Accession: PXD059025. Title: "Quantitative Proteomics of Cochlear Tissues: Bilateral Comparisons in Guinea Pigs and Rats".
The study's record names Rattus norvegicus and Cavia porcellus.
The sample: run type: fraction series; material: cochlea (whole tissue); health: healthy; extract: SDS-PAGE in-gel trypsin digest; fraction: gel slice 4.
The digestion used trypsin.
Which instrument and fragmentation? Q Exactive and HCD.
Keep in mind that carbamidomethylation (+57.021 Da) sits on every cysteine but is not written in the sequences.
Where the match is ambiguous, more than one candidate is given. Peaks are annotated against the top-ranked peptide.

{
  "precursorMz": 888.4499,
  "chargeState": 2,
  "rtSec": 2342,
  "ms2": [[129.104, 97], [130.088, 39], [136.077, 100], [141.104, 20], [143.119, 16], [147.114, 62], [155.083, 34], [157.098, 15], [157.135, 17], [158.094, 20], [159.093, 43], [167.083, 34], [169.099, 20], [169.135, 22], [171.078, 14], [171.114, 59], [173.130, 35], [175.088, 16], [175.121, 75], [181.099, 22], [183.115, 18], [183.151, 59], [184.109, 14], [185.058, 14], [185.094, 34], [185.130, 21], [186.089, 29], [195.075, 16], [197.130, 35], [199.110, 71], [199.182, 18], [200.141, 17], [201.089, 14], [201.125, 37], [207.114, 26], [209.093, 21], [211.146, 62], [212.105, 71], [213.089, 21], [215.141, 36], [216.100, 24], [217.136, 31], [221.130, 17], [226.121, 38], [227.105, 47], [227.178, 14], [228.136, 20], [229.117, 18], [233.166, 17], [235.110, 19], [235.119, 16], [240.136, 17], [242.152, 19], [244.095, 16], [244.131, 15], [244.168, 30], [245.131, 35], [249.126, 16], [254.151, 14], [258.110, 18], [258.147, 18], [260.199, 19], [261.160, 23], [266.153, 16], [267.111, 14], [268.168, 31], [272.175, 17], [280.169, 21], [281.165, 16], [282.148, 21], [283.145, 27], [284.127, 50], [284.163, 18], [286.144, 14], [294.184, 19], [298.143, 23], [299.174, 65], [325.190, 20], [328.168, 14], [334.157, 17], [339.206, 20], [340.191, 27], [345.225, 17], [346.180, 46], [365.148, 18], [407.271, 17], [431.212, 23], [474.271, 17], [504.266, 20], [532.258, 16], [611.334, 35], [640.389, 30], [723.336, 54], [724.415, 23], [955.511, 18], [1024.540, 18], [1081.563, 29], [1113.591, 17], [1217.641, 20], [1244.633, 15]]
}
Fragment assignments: y1-18 (129.104), y1-17 (130.088), y1 (147.114), imm. W (159.093), a2 (171.114), b2-18 (181.099), b2 (199.110), y2 (260.199), b3-18 (328.168), b3 (346.180), y3 (407.271), a4 (504.266), b4 (532.258), y9 (955.511), y10-18 (1024.540), y11 (1113.591), y12 (1244.633)
Best hit: TPFWMASTTSTSAFLK
How sure: confident, 99%
Modifications: none
Chemical formula: C82H122N18O24S
Explained intensity: 21%
Measured neutral mass: 1774.885 Da
Order taken from the database: T1-P2, A6-S7, T8-A13